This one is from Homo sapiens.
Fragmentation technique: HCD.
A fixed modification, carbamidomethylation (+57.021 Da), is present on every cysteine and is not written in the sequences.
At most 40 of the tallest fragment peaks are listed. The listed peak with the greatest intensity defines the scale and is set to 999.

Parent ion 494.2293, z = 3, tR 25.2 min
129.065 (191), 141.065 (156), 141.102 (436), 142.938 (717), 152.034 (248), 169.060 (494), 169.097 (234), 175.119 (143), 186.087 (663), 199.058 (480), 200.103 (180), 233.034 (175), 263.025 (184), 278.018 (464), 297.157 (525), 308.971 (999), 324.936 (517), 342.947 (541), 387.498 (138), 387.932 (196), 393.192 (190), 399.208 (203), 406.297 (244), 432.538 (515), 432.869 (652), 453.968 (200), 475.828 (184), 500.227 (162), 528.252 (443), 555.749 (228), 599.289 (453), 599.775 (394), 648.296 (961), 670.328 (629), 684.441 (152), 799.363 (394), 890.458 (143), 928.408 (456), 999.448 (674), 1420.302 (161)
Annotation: 175.119 y(1)+ +R | 399.208 y(3)+ +HS | 528.252 y(4)+ +E | 599.289 y(5)+ +A | 670.328 y(6)+ +A | 799.363 y(7)+ +E | 928.408 y(8)+ +E | 999.448 y(9)+ +A | 500.227 y(9)++ | 599.775 y(11)++ +AQ | 648.296 y(12)++ +P | 432.538 y(12)+++ | 186.087 b(2)+ +GQ | 555.749 y(10)-NH3++ | 169.060 b(2)-NH3+ | 141.102 internal PA-CO | 169.097 internal PA | 200.103 internal AQ | 297.157 internal QPA | 432.869 y(12)+++ isotope
Best match: GQPAQAEEAAEHSR
Conf.: confident
Mods: none | Molecular formula: C59H93N21O24 | Precursor mass error: -2.8 ppm | From protein: Tigger transposable element-derived protein 5 (TIGD5, Q53EQ6) | Location: 495-508 | Organism: Homo sapiens | Order not fixed by the main ion series: G1-Q2, A4-Q5, H12-S13